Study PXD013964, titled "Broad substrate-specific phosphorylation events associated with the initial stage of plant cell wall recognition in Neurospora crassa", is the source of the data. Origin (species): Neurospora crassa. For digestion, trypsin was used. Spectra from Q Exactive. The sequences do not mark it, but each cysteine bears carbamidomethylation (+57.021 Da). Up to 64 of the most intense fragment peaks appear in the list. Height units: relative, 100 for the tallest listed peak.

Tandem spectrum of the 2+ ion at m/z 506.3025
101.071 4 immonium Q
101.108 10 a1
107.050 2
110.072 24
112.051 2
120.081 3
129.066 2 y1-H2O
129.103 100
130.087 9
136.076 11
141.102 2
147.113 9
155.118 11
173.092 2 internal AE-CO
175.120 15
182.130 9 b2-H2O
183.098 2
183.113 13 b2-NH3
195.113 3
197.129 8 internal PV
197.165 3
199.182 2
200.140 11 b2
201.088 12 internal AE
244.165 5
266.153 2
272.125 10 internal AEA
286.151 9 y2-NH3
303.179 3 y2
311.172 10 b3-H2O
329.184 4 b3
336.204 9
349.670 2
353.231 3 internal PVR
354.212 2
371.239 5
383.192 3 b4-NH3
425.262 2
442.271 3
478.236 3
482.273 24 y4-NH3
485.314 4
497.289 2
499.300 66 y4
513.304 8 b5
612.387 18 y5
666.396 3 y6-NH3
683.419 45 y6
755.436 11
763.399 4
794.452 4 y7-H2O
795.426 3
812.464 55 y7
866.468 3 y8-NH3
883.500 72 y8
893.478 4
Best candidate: KAEALPVRQ, probability 0.99
Modified residues: none; Molecular formula: C44H78N14O13; Intensity explained: 61%; Bonds covered: 6 of 8; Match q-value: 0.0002; Species: Neurospora crassa; Observed mass: 1010.590 Da